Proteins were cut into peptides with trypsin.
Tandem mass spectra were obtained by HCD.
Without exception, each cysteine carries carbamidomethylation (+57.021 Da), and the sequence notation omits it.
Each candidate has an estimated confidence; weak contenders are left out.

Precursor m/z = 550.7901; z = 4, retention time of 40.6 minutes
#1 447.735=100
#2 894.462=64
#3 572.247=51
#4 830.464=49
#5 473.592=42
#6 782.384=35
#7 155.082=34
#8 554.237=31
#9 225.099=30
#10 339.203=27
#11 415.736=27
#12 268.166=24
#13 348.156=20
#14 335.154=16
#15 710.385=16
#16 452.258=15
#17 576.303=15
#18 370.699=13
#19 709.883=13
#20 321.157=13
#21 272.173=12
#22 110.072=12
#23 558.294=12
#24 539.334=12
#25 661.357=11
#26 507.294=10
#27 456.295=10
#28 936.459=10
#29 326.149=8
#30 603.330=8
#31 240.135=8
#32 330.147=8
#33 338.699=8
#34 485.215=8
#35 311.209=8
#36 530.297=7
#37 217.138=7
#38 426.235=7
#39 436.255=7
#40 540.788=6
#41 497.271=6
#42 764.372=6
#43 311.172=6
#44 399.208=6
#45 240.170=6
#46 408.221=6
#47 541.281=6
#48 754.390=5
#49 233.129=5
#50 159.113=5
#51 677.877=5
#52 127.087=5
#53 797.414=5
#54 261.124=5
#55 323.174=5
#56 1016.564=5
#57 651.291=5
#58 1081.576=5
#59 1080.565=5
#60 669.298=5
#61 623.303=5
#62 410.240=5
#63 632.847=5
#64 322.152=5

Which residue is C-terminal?
Arginine (R).

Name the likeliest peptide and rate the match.
* SHPYSPLPGLASVPGHM[Oxidation]ALPR - 0.99

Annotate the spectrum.
447.735 → y8^2
894.462 → y8
572.247 → b5
830.464 → y8-CH4SO
473.592 → y14^3
782.384 → b7
155.082 → internal PG
554.237 → b5-H2O
225.099 → b2
339.203 → internal PGLA
415.736 → y8-CH4SO^2
268.166 → internal LPG
348.156 → internal PYS
335.154 → b6^2
710.385 → y14^2 isotope
576.303 → y11^2
370.699 → y6^2
709.883 → y14^2
272.173 → y2
110.072 → H immonium
558.294 → internal PYSPL
539.334 → y5-CH4SO
661.357 → y13^2
456.295 → y4
936.459 → b9
326.149 → b6-H2O^2
603.330 → y5
330.147 → internal PYS-H2O
338.699 → y6-CH4SO^2
485.215 → b4
426.235 → internal PGLAS
540.788 → y10^2
497.271 → y9^2
764.372 → b7-H2O
399.208 → y7^2
754.390 → a7
233.129 → internal PY-CO
127.087 → internal PG-CO
797.414 → y7
261.124 → internal PY
1016.564 → y10-CH4SO
651.291 → b6-H2O
1081.576 → y10 isotope
1080.565 → y10
669.298 → b6
632.847 → y12^2
322.152 → b3

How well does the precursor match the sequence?
Calculated m/z: 550.7887; error: +2.5 ppm.

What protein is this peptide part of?
Fos-related antigen 2 (FOSL2, P15408), residues 79 to 99.